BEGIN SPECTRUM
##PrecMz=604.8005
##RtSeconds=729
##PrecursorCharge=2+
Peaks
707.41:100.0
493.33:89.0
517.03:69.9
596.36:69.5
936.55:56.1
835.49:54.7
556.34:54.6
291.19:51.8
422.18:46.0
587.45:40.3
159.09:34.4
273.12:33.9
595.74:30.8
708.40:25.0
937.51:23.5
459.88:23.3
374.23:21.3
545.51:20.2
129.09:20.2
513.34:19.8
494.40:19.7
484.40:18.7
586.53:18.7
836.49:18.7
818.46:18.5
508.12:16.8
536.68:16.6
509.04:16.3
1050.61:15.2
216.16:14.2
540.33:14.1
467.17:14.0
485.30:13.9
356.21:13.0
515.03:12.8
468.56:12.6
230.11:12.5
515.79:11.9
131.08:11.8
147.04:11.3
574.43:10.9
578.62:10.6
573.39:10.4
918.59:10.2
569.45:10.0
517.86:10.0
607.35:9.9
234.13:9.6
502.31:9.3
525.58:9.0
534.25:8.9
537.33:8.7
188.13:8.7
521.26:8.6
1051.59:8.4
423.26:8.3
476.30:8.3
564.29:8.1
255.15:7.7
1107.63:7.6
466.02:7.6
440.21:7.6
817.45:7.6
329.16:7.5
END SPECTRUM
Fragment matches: {"y1-H2O": 129.09, "a2": 131.08, "y1": 147.04, "b2": 159.09, "y2-H2O": 216.16, "y2": 234.13, "b3-H2O": 255.15, "b3": 273.12, "y3": 291.19, "b4-H2O": 356.21, "b4": 374.23, "y4": 422.18, "y4 M+1": 423.26, "y5": 493.33, "y5 M+1": 494.40, "b5": 502.31, "p-H2O++": 595.74, "y7": 707.41, "y7 M+1": 708.40, "y8-H2O": 817.45, "y8-NH3": 818.46, "y8": 835.49, "y8 M+1": 836.49, "b9 or y9-H2O": 918.59, "y9": 936.55, "y9 M+1": 937.51, "y10": 1050.61, "y10 M+1": 1051.59, "y11": 1107.63}
Plausible peptides:
1. TGNTQTIAMGSK 0.99
Modified residues: none
Chemical formula: C48H85N15O19S
Calculated mass: 1207.5867 Da
Bond coverage: 10 of 11
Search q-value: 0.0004
Protein match: cellulase (Ccel_2442, B8I606)
Location: 183-194
Precursor neutral mass: 1207.586 Da

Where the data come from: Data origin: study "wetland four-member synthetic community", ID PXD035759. The sample: organism: Ruminiclostridium cellulolyticum + Desulfovibrio vulgaris + Methanospirillum hungatei + Methanosaeta concilii; strain: H10 + Hildenborough + JF-1 + GP6; material: cells (quad-culture cell pellet); medium: modified VM medium with 10 g/L cellulose. Proteins were cut into peptides with trypsin. Data were collected with HCD fragmentation on LTQ Orbitrap Elite. Fragments were measured at unit resolution, so match them within 0.5 m/z.